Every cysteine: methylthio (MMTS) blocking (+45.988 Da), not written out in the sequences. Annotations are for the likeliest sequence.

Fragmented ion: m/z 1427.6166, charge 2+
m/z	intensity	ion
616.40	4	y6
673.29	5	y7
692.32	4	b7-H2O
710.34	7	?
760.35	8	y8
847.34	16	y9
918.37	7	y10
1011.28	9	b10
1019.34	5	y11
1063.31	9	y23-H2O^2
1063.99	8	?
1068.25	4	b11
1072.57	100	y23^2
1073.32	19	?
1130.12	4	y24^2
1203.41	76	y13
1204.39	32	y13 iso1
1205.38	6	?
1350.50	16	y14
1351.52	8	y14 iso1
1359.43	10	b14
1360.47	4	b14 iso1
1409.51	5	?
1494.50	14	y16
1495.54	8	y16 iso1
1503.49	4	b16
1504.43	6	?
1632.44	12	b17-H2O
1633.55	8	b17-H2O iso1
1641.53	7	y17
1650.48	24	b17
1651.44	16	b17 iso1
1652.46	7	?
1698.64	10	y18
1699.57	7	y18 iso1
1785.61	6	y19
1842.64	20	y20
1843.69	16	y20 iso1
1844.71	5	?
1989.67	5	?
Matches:
1. GAFGDFDPGFGSGFGSFPSTASSGPGASER with an M+1 precursor: tentative, 40%
Observed mass: 2853.219 Da (M+1 peak)

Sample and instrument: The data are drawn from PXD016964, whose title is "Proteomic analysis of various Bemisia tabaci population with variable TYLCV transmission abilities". Sample source (organism): Bemisia tabaci. Sample details: material: whole adult insects; medium: cotton seedlings. Peptides were generated by digestion with trypsin. Acquisition was done on LTQ Orbitrap Velos. Fragment tolerance: 0.5 m/z.